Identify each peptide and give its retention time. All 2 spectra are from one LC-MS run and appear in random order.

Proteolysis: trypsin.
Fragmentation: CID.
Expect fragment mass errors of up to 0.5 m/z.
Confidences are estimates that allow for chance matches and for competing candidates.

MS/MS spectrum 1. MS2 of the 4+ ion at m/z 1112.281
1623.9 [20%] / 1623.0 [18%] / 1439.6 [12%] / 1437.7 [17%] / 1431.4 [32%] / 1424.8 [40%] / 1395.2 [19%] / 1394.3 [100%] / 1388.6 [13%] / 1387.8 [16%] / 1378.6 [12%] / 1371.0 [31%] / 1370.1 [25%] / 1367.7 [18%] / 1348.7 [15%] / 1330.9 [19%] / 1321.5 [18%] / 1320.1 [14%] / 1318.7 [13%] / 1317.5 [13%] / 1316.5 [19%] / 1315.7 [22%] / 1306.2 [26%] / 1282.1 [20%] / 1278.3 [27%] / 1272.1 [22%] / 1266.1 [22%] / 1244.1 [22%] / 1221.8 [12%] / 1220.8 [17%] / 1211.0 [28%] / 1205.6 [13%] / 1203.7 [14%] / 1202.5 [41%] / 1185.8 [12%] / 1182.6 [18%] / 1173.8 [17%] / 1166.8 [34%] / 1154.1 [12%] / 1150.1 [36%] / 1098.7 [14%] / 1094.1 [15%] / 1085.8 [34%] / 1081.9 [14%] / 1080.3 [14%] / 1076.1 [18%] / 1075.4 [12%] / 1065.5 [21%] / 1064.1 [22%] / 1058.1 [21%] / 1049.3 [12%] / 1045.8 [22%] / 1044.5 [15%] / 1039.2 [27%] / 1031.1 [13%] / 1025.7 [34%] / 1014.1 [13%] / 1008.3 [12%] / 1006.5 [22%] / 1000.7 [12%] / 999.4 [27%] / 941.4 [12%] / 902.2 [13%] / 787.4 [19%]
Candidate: HEAFESDLAAHQDRVEQIAAIAQELNELDYHDAVNVNDR
Confidence: 99%
Fragment assignments: y7 at 787.4, y8 at 902.2, y10 at 1202.5, y18++ at 1058.1, y20++ at 1150.1, y21++ at 1185.8, y23++ at 1306.2, y24++ at 1371.0, y37+++ at 1394.3, b21++ at 1166.8, b23++ at 1266.1, b24++ at 1330.9, b29++ at 1623.0, b38+++ at 1424.8, b12-H2O at 1318.7, b18++ or y9 at 1039.2
Recorded at 76.9 min

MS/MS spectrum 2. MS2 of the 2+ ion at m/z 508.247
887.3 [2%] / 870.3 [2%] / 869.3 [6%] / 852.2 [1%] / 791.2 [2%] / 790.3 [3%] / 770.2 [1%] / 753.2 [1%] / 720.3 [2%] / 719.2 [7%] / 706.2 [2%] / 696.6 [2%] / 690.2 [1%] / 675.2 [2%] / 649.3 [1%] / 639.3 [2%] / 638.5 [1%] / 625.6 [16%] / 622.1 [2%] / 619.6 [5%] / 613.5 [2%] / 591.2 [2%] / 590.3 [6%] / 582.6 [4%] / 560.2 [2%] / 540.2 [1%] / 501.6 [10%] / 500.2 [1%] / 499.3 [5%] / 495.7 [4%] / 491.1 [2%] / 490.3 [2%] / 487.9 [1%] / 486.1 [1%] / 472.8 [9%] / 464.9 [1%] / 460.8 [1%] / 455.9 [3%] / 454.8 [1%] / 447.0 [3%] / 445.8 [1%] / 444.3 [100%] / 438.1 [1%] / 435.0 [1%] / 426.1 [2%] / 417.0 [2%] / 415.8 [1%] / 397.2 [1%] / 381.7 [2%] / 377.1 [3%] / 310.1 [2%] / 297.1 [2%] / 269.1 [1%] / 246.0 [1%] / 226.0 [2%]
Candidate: [-17.0265]-QAASDIHYK
Confidence: 99%
Fragment assignments: y3 at 447.0, y4 at 560.2, y6++ at 381.7, y7++ at 417.0, b7 at 706.2, b8 at 869.3, precursor-H2O++ at 499.3, b8 isotope at 870.3
Recorded at 28.8 min